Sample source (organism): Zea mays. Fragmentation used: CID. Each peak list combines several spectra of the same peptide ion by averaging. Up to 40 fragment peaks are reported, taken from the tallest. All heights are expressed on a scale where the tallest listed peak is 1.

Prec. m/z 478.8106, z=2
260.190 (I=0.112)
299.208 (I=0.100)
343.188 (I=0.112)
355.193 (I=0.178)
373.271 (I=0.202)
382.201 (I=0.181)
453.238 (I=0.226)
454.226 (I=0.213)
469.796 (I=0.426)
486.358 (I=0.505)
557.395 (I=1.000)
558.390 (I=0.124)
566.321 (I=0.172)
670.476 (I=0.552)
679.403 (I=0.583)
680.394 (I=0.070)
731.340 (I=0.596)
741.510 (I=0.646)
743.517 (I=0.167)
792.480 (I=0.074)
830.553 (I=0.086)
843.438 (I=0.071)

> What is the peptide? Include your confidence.
QSALALLLK
Confidence: secure, 99%

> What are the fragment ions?
557.395: y5, 741.510: y7, 679.403: b7-H2O, 670.476: y6, 486.358: y4, 469.796: p-H2O++, 453.238: b5-H2O, 454.226: b5-NH3, 373.271: y3, 382.201: b4-H2O, 566.321: b6-H2O, 558.390: y5 M+1, 343.188: SALA internal, 260.190: y2, 792.480: b8-H2O, 680.394: b7-NH3

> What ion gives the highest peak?
m/z 557.395: y5, the last 5 residues (ALLLK), charge 1+.

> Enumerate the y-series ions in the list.
y2, y3, y4, y5, y6 and y7.

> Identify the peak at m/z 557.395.
m/z 557.395, ion y5, the last 5 residues (ALLLK), charge 1+.